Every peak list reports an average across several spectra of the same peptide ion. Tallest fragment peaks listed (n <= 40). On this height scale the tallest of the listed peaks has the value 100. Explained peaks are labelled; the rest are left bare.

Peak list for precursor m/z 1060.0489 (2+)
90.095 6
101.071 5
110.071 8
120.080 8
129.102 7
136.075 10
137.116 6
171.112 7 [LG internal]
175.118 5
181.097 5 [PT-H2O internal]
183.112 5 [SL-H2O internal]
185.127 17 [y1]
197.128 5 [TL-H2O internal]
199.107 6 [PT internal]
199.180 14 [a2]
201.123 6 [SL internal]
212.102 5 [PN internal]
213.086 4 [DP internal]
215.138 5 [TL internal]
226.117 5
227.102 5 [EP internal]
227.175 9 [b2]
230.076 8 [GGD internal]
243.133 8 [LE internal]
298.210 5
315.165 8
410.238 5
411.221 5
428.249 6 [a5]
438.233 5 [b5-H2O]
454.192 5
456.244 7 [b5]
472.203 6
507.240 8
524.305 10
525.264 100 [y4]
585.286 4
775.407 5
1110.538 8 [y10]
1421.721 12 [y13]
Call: ILGGDLEPTLGNVSLDPNER(+10) [0.90]
Calculated monoisotopic mass: 2118.0832 Da; Intensity explained: 67%; Protein match: Probable ATP-binding protein YbiT (ybiT, P0A9U3); Position in protein: 46-65; Taxon: Escherichia coli; Residues the ladder does not order: G3-D5, L6-E7, P8-L10, G11-D16, P17-E19

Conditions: The sample was prepared from Escherichia coli. How were the ions fragmented? By HCD.